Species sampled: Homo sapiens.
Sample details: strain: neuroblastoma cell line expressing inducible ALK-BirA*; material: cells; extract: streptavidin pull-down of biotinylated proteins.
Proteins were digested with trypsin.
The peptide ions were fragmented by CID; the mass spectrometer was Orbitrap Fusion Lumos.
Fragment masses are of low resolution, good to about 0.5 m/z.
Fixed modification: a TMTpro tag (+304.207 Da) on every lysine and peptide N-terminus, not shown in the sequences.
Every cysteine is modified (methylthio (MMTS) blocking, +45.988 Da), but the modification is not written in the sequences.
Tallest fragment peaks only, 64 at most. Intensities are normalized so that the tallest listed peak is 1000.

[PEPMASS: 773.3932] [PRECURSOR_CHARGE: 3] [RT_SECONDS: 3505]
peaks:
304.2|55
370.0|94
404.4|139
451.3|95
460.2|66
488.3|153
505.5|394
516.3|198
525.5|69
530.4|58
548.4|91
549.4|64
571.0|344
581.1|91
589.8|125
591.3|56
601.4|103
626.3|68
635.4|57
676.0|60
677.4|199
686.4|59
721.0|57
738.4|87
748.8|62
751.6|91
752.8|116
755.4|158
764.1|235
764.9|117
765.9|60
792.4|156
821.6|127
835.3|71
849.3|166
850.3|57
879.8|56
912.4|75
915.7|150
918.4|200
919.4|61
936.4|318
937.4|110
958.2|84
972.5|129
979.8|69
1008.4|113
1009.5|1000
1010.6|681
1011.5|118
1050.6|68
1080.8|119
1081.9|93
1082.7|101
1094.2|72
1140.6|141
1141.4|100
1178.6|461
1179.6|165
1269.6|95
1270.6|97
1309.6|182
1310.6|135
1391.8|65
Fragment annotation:
ion	m/z
y2	304.2
y4	488.3
y5	601.4
y6	738.4
y8	912.4
y9	1009.5
y9^2+	505.5
y10	1140.6
y10^2+	571.0
y11	1269.6
y11^2+	635.4
y14^2+	764.1
y15^2+	821.6
y18^2+	958.2
b1	404.4
b3	548.4
b4	677.4
b5	792.4
b6	849.3
b7	936.4
b9	1178.6
b9^2+	589.8
b10	1309.6
b16^2+	972.5
b17^2+	1008.4
y11-18^2+	626.3
b3-18	530.4
b7-18	918.4
y14-17^2+ or y14-18^2+	755.4
b6 isotope	850.3
b7 isotope	937.4
y9 isotope	1010.6
y10 isotope	1141.4
b9 isotope	1179.6
b10 isotope	1310.6
Leading candidate: VSGEN(deam)GSLEMPSSHILAER
P(correct): 99%
Close rivals: n/a
Modified residues: deamidation on N5 | Formula: C91[13C]7H161N25[15N]2O35S | Matched intensity: 73% | Bond coverage: 15 of 18 | Source protein: Zinc fingers and homeoboxes protein 3 (ZHX3, Q9H4I2) | Precursor neutral mass: 2317.158 Da | Residues whose order the peaks leave open: S2-G3, E18-R19